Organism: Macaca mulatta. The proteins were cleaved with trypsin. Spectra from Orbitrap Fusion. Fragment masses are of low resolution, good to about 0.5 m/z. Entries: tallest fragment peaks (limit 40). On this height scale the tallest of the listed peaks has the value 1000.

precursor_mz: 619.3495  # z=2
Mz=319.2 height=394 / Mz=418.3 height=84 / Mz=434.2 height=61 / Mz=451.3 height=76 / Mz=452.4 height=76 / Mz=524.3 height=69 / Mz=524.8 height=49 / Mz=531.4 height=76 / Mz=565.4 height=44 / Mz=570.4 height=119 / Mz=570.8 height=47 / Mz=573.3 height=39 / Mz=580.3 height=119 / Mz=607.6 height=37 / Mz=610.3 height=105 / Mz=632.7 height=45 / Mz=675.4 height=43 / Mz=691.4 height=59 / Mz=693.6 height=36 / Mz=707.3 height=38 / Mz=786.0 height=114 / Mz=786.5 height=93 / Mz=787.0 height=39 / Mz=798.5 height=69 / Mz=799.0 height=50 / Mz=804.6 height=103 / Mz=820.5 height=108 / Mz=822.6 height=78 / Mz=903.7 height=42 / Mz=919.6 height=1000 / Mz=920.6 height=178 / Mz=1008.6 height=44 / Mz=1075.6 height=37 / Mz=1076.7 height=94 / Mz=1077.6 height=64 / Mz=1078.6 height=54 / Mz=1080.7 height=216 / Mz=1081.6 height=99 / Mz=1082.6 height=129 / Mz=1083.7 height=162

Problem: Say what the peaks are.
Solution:
- 919.6: b(5)
- 319.2: y(3)
- 920.6: b(5) 13C
- 820.5: y(7)
- 610.3: parent-H2O++
- 804.6: b(4)
- 786.5: b(4)-H2O
- 418.3: b(1)
- 531.4: b(2)
- 434.2: y(4)
- 691.4: b(3)
- 707.3: y(6)

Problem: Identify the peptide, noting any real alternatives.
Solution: (+304.21)-LLC(+57.02)LDGSR
Estimated probability: 98%

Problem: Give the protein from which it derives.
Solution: Serotransferrin (TF, F7DHR8), residues 580 to 587 (not unique: other genes encoding it, 1).

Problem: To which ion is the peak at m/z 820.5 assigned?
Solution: The ion y(7) gives the peak at m/z 820.5; it corresponds to the last 7 residues (LCLDGSR), charge 1+.

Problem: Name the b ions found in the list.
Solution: b1, b2, b3, b4 and b5.